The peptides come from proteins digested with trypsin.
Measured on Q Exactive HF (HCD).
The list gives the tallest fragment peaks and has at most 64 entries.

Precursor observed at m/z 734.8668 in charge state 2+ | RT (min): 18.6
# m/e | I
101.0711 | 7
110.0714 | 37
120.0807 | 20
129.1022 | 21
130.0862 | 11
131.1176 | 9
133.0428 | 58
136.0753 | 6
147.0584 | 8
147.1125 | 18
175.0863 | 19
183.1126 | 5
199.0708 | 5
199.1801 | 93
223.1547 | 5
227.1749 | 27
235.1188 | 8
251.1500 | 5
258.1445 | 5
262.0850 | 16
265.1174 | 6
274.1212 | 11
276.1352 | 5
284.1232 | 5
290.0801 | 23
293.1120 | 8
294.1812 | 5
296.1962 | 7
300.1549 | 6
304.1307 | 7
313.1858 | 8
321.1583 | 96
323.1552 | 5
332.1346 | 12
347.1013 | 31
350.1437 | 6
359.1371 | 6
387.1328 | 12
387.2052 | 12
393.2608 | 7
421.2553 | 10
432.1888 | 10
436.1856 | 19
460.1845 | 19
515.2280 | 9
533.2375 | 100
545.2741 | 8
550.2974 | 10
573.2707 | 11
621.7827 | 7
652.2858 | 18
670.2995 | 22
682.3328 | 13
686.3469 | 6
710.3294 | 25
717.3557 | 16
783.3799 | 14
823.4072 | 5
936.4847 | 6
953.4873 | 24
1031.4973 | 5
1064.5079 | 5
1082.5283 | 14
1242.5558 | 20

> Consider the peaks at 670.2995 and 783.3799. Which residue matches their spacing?
For a gap of 113.0804, the match is leucine or isoleucine (L/I), with residue mass 113.0841.

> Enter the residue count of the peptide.
12 residues in total.

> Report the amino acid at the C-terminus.
The residue is lysine (K).

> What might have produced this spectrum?
LLC(cam)EGLLHPDC(pam)K, 90%

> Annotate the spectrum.
110.0714	imm H
129.1022	y1-H2O
130.0862	y1-NH3
133.0428	imm C(cam)
147.1125	y1
199.1801	a2
223.1547	internal-LH-CO
227.1749	b2
235.1188	internal-HP
251.1500	internal-LH
262.0850	internal-C(cam)E-CO
274.1212	internal-LC(cam)
290.0801	internal-C(cam)E
300.1549	internal-EGL
304.1307	y2-NH3
321.1583	y2
347.1013	internal-C(cam)EG
350.1437	internal-HPD
387.1328	internal-PDC(pam)
387.2052	b3
421.2553	internal-GLLH
436.1856	y3
460.1845	internal-LC(cam)EG
515.2280	y4-H2O
533.2375	y4
545.2741	a5
573.2707	b5
621.7827	y10++
652.2858	y5-H2O
670.2995	y5
686.3469	b6
783.3799	y6
953.4873	y8
1064.5079	y9-H2O
1082.5283	y9
1242.5558	y10

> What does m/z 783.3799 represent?
The ion y6 gives the peak at m/z 783.3799; it corresponds to the last 6 residues (LHPDCK), charge 1+.

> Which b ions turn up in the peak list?
b2, b3, b5 and b6.